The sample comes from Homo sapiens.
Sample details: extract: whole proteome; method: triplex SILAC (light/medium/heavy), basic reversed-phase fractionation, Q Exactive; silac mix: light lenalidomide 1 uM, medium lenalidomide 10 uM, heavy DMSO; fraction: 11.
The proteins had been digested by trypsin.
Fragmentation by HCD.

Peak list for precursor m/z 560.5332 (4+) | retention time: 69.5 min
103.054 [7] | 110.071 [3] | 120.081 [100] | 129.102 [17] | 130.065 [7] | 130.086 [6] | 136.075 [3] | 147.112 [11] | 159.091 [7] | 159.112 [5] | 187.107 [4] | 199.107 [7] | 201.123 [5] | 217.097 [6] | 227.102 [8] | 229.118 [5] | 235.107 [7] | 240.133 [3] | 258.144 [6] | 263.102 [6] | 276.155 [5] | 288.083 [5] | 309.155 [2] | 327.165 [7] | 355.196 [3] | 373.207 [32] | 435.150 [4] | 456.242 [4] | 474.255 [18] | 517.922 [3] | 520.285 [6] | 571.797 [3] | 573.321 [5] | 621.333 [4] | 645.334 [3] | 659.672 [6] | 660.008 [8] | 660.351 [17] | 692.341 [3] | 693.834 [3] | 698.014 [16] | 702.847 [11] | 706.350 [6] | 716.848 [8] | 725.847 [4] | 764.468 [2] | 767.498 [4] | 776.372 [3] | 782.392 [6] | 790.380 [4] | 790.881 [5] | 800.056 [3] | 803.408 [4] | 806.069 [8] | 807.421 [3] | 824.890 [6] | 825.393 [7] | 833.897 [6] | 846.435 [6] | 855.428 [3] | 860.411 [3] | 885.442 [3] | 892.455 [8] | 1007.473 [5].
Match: FDDGIKLDREGWFSVTPEK
Chance of being right: 0.99
Molecular formula: C102H151N25O32
Calculated monoisotopic mass: 2238.0957 Da
Measured neutral mass: 2238.104 Da
Order not fixed by the main ion series: D8-W12
Annotation: imm F = 120.081, y3 = 373.207, y4 = 474.255, y6 = 660.351, y1-H2O = 129.102, y18³⁺ = 698.014, y1 = 147.112, b12²⁺ = 716.848, internal-PE = 227.102, y17³⁺+i = 660.008, a2 = 235.107, imm W = 159.091, b14-H2O²⁺+i = 825.393, internal-TP = 199.107, y1-NH3 = 130.086, y17³⁺ = 659.672, y14²⁺ = 846.435, y2-H2O = 258.144, b2 = 263.102, y13²⁺ = 782.392, b14-H2O²⁺ = 824.890, b14²⁺ = 833.897, internal-DDG = 288.083, internal-VT = 201.123, y5 = 573.321, y4-NH3²⁺ = 229.118, b13²⁺+i = 790.881, y2 = 276.155, y16³⁺ = 621.333, b13²⁺ = 790.380, y3²⁺ = 187.107, y4-H2O = 456.242, b4 = 435.150, y12²⁺ = 725.847, y7 = 807.421, y3-H2O = 355.196